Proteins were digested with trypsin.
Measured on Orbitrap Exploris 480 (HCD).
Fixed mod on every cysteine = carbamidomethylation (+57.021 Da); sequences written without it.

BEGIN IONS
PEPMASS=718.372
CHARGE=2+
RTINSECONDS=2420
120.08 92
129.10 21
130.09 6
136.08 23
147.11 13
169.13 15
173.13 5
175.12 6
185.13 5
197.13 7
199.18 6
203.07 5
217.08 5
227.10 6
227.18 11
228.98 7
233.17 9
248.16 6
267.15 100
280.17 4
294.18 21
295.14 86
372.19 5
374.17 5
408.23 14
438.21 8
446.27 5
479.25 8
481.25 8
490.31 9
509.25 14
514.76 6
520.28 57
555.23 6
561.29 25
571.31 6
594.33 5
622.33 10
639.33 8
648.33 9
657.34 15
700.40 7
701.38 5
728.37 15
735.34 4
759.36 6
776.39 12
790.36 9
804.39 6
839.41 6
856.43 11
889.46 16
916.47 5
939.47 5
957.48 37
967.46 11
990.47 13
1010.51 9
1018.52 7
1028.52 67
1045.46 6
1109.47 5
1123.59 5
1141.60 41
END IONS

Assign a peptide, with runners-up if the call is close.
FFIATQAHPEFK - 0.99

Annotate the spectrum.
120.08 immonium F, 129.10 y1-H2O, 130.09 y1-NH3, 147.11 y1, 185.13 internal IA, 227.10 internal PE, 267.15 a2, 294.18 y2, 295.14 b2, 372.19 internal ATQA, 374.17 internal PEF, 408.23 b3, 438.21 internal TQAH, 479.25 y8²⁺, 514.76 y9²⁺, 520.28 y4, 571.31 y10²⁺, 639.33 y5-H2O, 657.34 y5, 728.37 y6, 839.41 y7-NH3, 856.43 y7, 916.47 b8, 939.47 y8-H2O, 957.48 y8, 1010.51 y9-H2O, 1028.52 y9, 1123.59 y10-H2O, 1141.60 y10

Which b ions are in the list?
b2, b3 and b8.